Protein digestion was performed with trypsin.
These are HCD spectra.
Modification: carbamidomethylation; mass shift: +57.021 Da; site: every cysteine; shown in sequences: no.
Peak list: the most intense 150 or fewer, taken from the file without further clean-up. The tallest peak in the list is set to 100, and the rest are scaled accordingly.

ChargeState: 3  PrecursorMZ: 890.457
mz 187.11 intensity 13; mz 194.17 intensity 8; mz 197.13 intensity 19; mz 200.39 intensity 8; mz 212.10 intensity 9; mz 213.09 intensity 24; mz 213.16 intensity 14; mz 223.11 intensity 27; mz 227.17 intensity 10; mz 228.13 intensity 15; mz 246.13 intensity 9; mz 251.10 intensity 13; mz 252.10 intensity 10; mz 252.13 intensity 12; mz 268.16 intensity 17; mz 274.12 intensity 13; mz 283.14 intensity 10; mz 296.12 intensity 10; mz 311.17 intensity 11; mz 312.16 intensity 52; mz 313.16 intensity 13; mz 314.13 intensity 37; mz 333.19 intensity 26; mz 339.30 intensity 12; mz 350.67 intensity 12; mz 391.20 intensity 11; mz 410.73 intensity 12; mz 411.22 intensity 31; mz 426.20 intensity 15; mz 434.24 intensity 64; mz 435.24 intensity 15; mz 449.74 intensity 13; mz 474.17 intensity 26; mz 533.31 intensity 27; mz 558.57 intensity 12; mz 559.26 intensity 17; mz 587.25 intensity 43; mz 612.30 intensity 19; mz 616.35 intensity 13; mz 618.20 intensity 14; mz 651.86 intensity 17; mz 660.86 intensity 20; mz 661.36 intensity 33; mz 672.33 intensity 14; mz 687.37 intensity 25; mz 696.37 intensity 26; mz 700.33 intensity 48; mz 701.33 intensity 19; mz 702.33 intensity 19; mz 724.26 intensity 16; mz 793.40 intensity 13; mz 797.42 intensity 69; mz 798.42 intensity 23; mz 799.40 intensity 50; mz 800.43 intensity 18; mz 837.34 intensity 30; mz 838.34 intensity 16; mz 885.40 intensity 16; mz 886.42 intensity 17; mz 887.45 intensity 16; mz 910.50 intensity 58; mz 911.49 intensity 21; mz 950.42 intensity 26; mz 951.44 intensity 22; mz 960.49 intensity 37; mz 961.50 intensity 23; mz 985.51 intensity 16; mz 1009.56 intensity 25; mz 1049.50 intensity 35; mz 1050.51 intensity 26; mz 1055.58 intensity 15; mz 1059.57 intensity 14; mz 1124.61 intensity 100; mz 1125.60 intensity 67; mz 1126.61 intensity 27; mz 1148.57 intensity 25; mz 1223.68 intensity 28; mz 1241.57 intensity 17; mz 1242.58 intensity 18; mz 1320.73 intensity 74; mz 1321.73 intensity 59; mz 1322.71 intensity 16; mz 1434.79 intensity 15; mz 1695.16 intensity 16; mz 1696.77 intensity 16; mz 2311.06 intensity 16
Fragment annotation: {"333.19": "y2 +WK", "434.24": "y3 +T", "533.31": "y4 +V", "696.37": "y5 +Y", "797.42": "y6 +T", "910.50": "y7 +L", "1009.56": "y8 +V", "1124.61": "y9 +D", "1223.68": "y10 +V", "1320.73": "y11 +P", "660.86": "y11++", "1434.79": "y12 +N", "251.10": "b2 +YS", "724.26": "b6", "837.34": "b7 +I", "950.42": "b8 +L", "1049.50": "b9 +V", "1148.57": "b10 +V", "651.86": "y11-H2O++", "223.11": "a2", "187.11": "int. VS", "197.13": "int. PV", "212.10": "int. NP", "213.09": "int. PD", "213.16": "int. LV", "227.17": "int. IL", "246.13": "int. CI-CO", "274.12": "int. CI", "296.12": "int. PDT-H2O", "311.17": "int. NPV", "312.16": "int. PVD", "314.13": "int. PDT", "411.22": "int. PVDV", "474.17": "int. PDTC", "587.25": "int. PDTCI", "700.33": "int. PDTCIL", "313.16": "int. PVD isotope", "701.33": "int. PDTCIL isotope", "798.42": "y6 isotope", "838.34": "b7 isotope", "951.44": "b8 isotope", "1125.60": "y9 isotope", "1126.61": "y9 2nd isotope", "1321.73": "y11 isotope"}
Peptide matches:
1. YSPDTCILVVSNPVDVLTYVTWK (very high)
Formula: C123H189N27O37S
Theoretical neutral mass: 2668.3458 Da
Bonds covered: 17 of 22
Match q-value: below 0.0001
Order not fixed by the main ion series: Y1-S2, P3-C6, W22-K23